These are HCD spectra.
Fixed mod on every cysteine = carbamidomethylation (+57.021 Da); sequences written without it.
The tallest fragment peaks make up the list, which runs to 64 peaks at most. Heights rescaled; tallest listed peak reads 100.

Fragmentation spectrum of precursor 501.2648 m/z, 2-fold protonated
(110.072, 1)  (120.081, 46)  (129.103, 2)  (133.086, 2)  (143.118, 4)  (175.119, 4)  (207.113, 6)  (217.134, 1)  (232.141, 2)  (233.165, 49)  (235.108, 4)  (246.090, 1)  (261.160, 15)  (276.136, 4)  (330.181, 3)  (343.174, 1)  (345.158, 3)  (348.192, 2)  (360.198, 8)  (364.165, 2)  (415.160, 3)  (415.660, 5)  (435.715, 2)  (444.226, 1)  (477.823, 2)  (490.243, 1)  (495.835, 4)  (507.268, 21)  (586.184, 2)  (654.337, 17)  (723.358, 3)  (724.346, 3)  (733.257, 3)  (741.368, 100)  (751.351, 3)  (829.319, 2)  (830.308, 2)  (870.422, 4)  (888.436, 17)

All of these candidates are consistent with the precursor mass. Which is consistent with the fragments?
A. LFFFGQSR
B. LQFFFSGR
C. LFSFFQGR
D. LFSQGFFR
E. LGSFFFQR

Choice C, LFSFFQGR. b and y ions matched to peaks: 4 for A, 3 for B, 9 for C, 6 for D and 2 for E.

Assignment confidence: confident
Peak assignments: F immonium = 120.08 | y1 = 175.12 | int. FS-CO = 207.11 | y2 = 232.14 | a2 = 233.17 | int. FS = 235.11 | b2 = 261.16 | int. FQ = 276.14 | b3-H2O = 330.18 | y3-NH3 = 343.17 | b3 = 348.19 | y3 = 360.20 | y7-H2O++ = 435.72 | y4-NH3 = 490.24 | y4 = 507.27 | y5 = 654.34 | y6-H2O = 723.36 | y6-NH3 = 724.35 | y6 = 741.37 | y7-H2O = 870.42 | y7 = 888.44